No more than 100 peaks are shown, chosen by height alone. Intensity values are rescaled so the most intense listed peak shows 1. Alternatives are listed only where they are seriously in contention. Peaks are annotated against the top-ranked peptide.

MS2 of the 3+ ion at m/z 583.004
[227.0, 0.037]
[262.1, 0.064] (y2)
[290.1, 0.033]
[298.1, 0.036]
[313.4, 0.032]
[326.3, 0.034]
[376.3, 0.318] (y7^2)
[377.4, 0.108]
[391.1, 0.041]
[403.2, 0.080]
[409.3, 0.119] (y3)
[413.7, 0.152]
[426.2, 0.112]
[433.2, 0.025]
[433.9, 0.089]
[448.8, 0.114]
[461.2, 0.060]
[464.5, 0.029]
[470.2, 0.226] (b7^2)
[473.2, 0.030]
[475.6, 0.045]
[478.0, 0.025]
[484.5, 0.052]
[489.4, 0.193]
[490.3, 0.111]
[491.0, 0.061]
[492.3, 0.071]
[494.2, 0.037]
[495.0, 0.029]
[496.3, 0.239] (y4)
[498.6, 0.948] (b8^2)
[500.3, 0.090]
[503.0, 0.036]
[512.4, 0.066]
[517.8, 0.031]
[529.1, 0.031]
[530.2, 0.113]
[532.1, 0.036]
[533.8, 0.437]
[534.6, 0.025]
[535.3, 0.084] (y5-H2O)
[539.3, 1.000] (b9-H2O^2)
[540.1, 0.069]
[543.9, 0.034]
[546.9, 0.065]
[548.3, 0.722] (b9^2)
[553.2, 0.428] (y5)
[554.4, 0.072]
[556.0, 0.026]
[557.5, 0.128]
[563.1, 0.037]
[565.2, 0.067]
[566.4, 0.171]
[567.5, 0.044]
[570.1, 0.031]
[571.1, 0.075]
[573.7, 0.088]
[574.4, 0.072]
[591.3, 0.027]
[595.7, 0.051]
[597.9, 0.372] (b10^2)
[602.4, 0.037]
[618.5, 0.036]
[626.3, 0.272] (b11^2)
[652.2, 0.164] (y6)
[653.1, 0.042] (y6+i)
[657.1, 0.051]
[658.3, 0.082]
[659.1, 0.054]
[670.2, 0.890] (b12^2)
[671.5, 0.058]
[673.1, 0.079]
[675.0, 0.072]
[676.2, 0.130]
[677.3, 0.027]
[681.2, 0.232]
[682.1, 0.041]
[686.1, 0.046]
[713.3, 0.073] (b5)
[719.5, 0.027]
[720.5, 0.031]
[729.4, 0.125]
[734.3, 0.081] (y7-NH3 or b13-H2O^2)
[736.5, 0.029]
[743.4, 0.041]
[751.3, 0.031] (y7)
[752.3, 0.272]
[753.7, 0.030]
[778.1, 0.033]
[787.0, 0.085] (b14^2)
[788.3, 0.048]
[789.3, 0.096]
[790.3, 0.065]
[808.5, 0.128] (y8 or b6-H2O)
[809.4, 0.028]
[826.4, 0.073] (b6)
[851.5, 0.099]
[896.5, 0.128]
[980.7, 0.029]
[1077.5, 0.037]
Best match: (+229.16)-GTPEVLLGVVGSFSR - 90%
Chemical formula: C76[13C]4H132N19[15N]O23 | Matched intensity: 53% | Protein: Leucine-rich repeat-containing protein 16 (PAPYR_6690, A0ABQ8UJY2) | Residues: 425-439

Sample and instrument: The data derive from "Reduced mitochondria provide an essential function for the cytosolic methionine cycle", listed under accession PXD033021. Sample species: Paratrimastix pyriformis. Experimental condition: material: cells; tmt channels: differential centrifugation subcellular fractions (LOPIT). Digested with trypsin. The instrument in this experiment was Orbitrap Fusion; ions were fragmented by CID. Fragment tolerance: 0.5 m/z.